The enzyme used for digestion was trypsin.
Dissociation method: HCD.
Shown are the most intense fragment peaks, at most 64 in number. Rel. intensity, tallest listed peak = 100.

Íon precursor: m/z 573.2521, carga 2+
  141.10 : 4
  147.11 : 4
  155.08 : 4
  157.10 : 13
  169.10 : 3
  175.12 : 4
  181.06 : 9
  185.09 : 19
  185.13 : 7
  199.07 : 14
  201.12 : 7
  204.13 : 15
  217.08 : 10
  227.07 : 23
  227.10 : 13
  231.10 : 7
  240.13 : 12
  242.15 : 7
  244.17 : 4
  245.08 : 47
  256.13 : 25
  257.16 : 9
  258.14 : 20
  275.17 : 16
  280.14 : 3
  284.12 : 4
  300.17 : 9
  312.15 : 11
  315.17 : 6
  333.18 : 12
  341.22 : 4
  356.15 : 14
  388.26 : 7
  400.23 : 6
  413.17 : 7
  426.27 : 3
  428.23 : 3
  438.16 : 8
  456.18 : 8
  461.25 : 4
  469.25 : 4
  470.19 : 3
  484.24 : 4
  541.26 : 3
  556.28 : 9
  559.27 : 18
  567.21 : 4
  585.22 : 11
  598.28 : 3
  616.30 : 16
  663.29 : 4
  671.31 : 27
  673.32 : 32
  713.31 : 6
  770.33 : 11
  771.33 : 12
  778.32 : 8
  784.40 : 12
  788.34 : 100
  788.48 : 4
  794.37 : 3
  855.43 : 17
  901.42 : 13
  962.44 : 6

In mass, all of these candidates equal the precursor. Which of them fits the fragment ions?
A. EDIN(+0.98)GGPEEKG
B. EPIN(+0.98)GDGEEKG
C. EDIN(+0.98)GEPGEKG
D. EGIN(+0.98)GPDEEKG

A, i.e. EDIN(+0.98)GGPEEKG. A count of matched b and y ions gives 9 for A, 3 for B, 7 for C and 2 for D.

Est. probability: 99%
Ions assigned: GP internal at 155.08 | y(2) at 204.13 | a(2) at 217.08 | b(2)-H2O at 227.07 | PE internal at 227.10 | EK-H2O internal at 240.13 | b(2) at 245.08 | EK internal at 258.14 | y(5)^2+ at 280.14 | GPE internal at 284.12 | y(3)-H2O at 315.17 | y(3) at 333.18 | PEE internal at 356.15 | GPEE internal at 413.17 | PEEK internal at 484.24 | y(5)-H2O at 541.26 | y(5) at 559.27 | y(6)-H2O at 598.28 | y(6) at 616.30 | y(7) at 673.32 | y(8)-H2O at 770.33 | y(8) at 788.34 | y(9) at 901.42